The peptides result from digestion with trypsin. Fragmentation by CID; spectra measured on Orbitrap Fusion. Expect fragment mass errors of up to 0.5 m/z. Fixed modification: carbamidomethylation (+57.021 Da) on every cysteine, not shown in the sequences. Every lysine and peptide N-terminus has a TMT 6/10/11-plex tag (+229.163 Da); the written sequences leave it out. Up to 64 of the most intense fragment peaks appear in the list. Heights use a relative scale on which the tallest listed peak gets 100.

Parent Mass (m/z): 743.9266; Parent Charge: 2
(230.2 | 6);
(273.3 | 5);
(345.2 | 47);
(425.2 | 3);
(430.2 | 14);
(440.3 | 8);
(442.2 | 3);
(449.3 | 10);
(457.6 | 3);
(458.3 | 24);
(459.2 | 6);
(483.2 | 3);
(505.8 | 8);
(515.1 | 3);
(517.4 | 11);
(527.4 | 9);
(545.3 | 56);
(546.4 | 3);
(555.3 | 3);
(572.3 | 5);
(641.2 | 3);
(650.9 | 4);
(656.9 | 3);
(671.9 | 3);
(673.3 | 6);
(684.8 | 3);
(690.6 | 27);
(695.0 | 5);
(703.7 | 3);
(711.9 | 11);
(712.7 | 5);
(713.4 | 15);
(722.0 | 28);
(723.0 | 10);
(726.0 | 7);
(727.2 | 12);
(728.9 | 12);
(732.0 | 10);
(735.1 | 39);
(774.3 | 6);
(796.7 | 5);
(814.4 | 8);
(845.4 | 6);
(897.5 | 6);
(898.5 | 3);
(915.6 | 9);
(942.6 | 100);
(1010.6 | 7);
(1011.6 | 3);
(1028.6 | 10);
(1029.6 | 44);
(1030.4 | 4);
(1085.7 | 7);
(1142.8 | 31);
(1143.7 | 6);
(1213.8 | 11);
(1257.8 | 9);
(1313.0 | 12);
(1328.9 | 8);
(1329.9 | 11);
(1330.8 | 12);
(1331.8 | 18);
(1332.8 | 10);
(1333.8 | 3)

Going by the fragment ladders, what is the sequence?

Precursor m/z 743.9266, charge 2+, neutral mass 1485.839 Da.

y series, C-terminal end first, starting from the mass of water plus a proton (19.018):
y 572.3: +553.3 = a gap, left open
y 673.3: +101.0 = T
y 774.3: +101.0 = T
y 845.4: +71.1 = A
y 942.6: +97.2 = P
y 1029.6: +87.0 = S
y 1142.8: +113.2 = L/I
MH+ minus the last y ion: 344.0 = D with the terminal +229.16

Starting from a proton (1.007), the b series reads from the N-terminus:
b1 345.2: +344.2 = D with the terminal +229.16
b2 458.3: +113.1 = L/I
b3 545.3: +87.0 = S
b5 713.4: +168.1 = tentatively A + P, order unknown
b6 814.4: +101.0 = T
b7 915.6: +101.2 = T
b8 1028.6: +113.0 = L/I
b9 1085.7: +57.1 = G
b10 1213.8: +128.1 = Q
Difference between MH+ less water and the last b ion: 255.0 = tentatively R + V, order unknown

Reading, N- to C-terminus: DLSPATTLGQ[255.0 Da] (unresolved stretches are given as masses). L is written for L/I.

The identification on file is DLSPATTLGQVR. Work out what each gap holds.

- VR: calculated 255.170, observed 255.0
Its calculated mass is 1485.835 Da, and the precursor gives 1485.839.

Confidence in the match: secure
Assignments: {"572.3": "y5", "673.3": "y6", "774.3": "y7", "845.4": "y8", "942.6": "y9", "1029.6": "y10", "1142.8": "y11", "345.2": "b1", "458.3": "b2", "545.3": "b3", "713.4": "b5", "814.4": "b6", "915.6": "b7", "1028.6": "b8", "1085.7": "b9", "1213.8": "b10", "442.2": "y4-NH3", "555.3": "y5-NH3", "440.3": "b2-H2O", "527.4": "b3-H2O", "796.7": "b6-H2O", "897.5": "b7-H2O", "1010.6": "b8-H2O", "430.2": "a2", "517.4": "a3", "735.1": "precursor-H2O(2+)", "546.4": "b3 isotope", "898.5": "b7-H2O isotope", "1030.4": "y10 isotope", "1143.7": "y11 isotope"}